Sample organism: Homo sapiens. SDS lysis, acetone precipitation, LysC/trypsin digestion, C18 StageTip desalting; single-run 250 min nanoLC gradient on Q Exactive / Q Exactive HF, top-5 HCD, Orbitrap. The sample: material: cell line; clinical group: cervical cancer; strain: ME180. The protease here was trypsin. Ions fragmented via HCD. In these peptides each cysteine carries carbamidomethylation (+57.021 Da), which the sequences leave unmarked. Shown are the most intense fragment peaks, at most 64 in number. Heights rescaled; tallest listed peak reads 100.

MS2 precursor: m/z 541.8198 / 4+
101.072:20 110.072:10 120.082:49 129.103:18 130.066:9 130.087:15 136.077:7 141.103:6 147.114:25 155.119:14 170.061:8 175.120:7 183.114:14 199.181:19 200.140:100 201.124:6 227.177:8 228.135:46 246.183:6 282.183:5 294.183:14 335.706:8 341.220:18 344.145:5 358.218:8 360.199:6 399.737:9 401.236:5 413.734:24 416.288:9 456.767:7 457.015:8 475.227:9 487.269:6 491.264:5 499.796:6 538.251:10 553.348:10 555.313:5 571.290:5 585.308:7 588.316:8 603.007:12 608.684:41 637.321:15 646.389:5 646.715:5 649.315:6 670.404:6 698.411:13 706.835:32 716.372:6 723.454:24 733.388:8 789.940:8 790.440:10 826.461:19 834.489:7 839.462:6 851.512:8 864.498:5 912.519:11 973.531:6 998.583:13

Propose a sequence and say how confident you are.
NLIPFRPSIQFQGLHGLVK
Probability: 0.99
Runners-up: none close

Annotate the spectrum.
| m/z | ion |
|---|---|
| 101.072 | immonium Q |
| 110.072 | immonium H |
| 120.082 | immonium F |
| 129.103 | y1-H2O |
| 130.087 | y1-NH3 |
| 147.114 | y1 |
| 183.114 | int SI-H2O |
| 199.181 | int LI-CO |
| 200.140 | a2 |
| 201.124 | int SI |
| 227.177 | int LI |
| 228.135 | b2 |
| 246.183 | y2 |
| 341.220 | b3 |
| 416.288 | y4 |
| 456.767 | y16++++ |
| 457.015 | y16++++ M+1 |
| 499.796 | y9++ |
| 553.348 | y5 |
| 555.313 | y10-NH3++ |
| 608.684 | y16+++ |
| 723.454 | y7 |
| 834.489 | y8-NH3 |
| 851.512 | y8 |
| 912.519 | y16++ |
| 998.583 | y9 |